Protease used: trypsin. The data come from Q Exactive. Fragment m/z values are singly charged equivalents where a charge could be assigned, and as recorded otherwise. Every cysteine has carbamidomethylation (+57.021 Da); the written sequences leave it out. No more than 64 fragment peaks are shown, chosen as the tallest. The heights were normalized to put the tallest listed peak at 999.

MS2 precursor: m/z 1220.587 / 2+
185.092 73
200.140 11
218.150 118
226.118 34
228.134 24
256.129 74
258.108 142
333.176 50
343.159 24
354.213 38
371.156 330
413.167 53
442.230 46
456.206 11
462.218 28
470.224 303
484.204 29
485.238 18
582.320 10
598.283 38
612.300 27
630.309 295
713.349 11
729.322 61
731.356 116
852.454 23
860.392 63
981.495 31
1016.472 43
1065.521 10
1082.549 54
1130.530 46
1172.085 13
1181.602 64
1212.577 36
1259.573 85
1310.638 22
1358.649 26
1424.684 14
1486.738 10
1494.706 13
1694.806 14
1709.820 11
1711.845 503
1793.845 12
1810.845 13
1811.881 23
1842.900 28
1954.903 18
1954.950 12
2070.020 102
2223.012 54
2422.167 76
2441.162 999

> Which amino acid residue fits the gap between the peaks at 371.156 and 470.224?
The gap is 99.068, which matches valine (V), residue mass 99.068.

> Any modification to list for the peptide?
Yes, specifically acetylation on the N-terminus.

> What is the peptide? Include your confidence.
(+42.01)-AAADVQMPQKVENGVETPAEDAK (confidence 99%)

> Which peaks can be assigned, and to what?
y16 at 1711.845; b4 at 371.156; b5 at 470.224; y6 at 630.309; AAD internal at 258.108; y2 at 218.150; y7 at 731.356; y19 at 2070.020; y12 at 1259.573; b3 at 256.129; b2 at 185.092; b11 at 1181.602; y8 at 860.392; b7 at 729.322; b21 at 2223.012; PAED internal at 413.167; y3 at 333.176; a5 at 442.230; y11 at 1130.530; PQK internal at 354.213; b6 at 598.283; PQ internal at 226.118; PAEDA internal at 484.204; y17 at 1842.900; y4 at 462.218; y6-18 at 612.300; y13 at 1358.649; a4 at 343.159; a3 at 228.134; b12 at 1310.638; b13 at 1424.684; b17-17 at 1793.845; y7-18 at 713.349; y2-18 at 200.140; b16 at 1709.820; y14 at 1486.738; PQKVE internal at 582.320

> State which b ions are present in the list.
b2, b3, b4, b5, b6, b7, b11, b12, b13, b16 and b21.

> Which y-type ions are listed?
y2, y3, y4, y6, y7, y8, y11, y12, y13, y14, y16, y17 and y19.

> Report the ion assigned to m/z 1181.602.
m/z 1181.602, ion b11, the first 11 residues (AAADVQMPQKV), charge 1+.